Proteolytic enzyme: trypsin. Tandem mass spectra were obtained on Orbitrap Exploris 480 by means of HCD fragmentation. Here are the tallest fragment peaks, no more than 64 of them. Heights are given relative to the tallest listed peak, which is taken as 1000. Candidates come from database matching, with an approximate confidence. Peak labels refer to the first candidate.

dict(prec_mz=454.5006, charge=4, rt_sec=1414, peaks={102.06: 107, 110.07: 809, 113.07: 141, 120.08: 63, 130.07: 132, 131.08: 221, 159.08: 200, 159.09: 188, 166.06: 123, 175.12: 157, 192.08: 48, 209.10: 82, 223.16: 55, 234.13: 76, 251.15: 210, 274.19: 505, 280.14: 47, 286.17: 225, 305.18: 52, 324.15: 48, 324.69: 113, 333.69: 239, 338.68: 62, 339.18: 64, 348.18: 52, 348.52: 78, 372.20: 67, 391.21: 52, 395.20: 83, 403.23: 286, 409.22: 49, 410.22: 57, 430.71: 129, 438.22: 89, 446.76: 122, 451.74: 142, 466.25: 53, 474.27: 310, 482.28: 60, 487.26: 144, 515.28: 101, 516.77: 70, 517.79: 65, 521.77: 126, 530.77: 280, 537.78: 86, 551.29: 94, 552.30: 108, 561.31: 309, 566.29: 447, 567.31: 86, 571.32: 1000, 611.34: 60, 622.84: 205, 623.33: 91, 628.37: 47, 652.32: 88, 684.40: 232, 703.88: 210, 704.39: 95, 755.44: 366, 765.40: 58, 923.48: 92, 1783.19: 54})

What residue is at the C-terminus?
Arginine, i.e. R.

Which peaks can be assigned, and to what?
102.06 imm E, 110.07 imm H, 131.08 a2, 159.09 imm W, 175.12 y1, 209.10 internal AH, 223.16 internal IH-28, 251.15 internal IH, 274.19 y2, 280.14 internal AAH, 286.17 y5^2, 324.15 internal HW, 338.68 b6-18^2, 391.21 b7^2, 403.23 y3, 409.22 b4, 446.76 y8^2, 474.27 y4, 482.28 y9^2, 515.28 y14^3, 517.79 y10^2, 521.77 b10-18^2, 530.77 b10^2, 552.30 y11-18^2, 561.31 y11^2, 566.29 b11^2, 571.32 y5, 622.84 b12^2, 684.40 y6, 703.88 y13^2, 755.44 y7, 923.48 b9

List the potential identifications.
GTIHWVSAAHALPAEVR 99%

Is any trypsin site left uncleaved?
There are none.

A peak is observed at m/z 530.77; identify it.
The annotation at m/z 530.77 is b10^2, which stands for the first 10 residues (GTIHWVSAAH), charge 2+.

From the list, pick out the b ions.
b4, b7, b9, b10, b11 and b12.